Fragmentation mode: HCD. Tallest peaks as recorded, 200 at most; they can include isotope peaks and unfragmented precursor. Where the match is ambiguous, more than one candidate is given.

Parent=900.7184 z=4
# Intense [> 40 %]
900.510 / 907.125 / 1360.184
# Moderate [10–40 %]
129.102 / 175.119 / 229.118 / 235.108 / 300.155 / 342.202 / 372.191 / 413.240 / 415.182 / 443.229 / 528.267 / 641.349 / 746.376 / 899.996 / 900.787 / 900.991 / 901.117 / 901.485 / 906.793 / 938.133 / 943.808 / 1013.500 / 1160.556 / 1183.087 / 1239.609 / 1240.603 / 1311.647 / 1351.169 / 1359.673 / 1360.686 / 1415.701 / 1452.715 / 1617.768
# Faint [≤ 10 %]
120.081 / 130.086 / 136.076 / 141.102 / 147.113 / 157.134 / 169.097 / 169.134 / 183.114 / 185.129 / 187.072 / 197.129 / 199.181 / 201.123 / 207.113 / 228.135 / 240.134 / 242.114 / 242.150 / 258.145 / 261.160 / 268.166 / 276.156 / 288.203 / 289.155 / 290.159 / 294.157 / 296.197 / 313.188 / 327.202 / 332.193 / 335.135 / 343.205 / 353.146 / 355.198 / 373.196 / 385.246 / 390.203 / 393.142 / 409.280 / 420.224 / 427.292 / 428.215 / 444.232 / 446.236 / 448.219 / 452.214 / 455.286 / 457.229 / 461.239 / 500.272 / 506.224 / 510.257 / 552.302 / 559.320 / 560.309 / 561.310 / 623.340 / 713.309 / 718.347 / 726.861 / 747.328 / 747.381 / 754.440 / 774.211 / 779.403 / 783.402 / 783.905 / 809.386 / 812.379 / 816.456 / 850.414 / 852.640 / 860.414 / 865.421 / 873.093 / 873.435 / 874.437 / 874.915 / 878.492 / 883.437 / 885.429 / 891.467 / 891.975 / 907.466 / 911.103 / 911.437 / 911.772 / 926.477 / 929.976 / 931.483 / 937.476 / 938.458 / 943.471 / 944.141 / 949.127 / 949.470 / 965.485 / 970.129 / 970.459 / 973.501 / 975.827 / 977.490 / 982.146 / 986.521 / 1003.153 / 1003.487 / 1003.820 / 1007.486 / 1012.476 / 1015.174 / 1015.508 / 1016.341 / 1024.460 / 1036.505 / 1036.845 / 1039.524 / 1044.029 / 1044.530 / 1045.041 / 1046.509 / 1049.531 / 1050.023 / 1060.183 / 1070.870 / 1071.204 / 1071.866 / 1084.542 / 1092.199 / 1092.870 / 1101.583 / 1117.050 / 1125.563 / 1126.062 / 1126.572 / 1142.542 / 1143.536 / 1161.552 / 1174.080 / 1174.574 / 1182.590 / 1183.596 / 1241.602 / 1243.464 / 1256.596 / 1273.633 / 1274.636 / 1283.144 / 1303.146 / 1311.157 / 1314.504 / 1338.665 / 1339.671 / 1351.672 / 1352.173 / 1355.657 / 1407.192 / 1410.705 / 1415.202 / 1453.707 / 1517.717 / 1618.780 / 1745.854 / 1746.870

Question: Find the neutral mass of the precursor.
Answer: Result 3598.844 Da; calc: (m/z − 1.00728) × 4.

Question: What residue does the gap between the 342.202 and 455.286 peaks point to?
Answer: The gap comes to 113.084. The residue that fits is leucine or isoleucine (L/I), residue mass 113.084.

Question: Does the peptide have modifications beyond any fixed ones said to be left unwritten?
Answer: No modifications to list.

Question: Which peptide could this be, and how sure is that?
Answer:
1. LDLIDAIQPGSINYDLLKTENLNDDEKLNNAK - 99%

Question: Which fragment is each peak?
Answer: y(1)-H2O 129.102, y(1)-NH3 130.086, imm(Y) 136.076, y(1) 147.113, a(2) 201.123, b(2) 229.118, internal-GSI-H2O 240.134, internal-PGS 242.114, internal-GSI 258.145, internal-IDA 300.155, internal-AIQ 313.188, y(3) 332.193, b(3) 342.202, b(3) 13C 343.205, internal-PGSI 355.198, internal-NYD 393.142, internal-LIDA 413.240, a(4) 427.292, internal-DAIQ 428.215, y(4) 446.236, b(4) 455.286, internal-DLID 457.229, internal-INYD 506.224, b(5)-H2O 552.302, y(5) 559.320, b(6)-H2O 623.340, b(6) 641.349, b(7) 754.440, y(14)++ 809.386, y(7) 816.456, y(15)++ 873.435, y(24)+++ 906.793, y(24)+++ 13C 907.125, y(24)+++ 13C2 907.466, y(16)++ 929.976, y(8) 931.483, y(17)++ 986.521, y(18)++ 1044.029, y(18)++ 13C 1044.530, y(18)++ 13C2 1045.041, y(9) 1046.509, y(19)-NH3++ 1117.050, y(19)++ 1125.563, y(19)++ 13C 1126.062, y(19)++ 13C2 1126.572, y(10)-H2O 1142.542, y(10)-H2O 13C 1143.536, y(10) 1160.556, y(10) 13C 1161.552, y(20)-NH3++ 1174.080, y(20)-NH3++ 13C 1174.574, y(20)++ 1182.590, y(20)++ 13C 1183.087, y(20)++ 13C2 1183.596, y(11) 1273.633, y(11) 13C 1274.636, y(23)++ 1311.157, y(23)++ 13C 1311.647, y(24)-NH3++ 1351.169, y(24)-NH3++ 13C 1351.672, y(24)-NH3++ 13C2 1352.173, y(24)++ 1359.673, y(24)++ 13C 1360.184, y(24)++ 13C2 1360.686, y(25)-NH3++ 1415.202, y(25)-NH3++ 13C 1415.701, y(14) 1617.768, y(14) 13C 1618.780, y(15) 1745.854, y(15) 13C 1746.870

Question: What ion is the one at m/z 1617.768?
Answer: The annotation at m/z 1617.768 is y(14), which stands for the last 14 residues (TENLNDDEKLNNAK), charge 1+.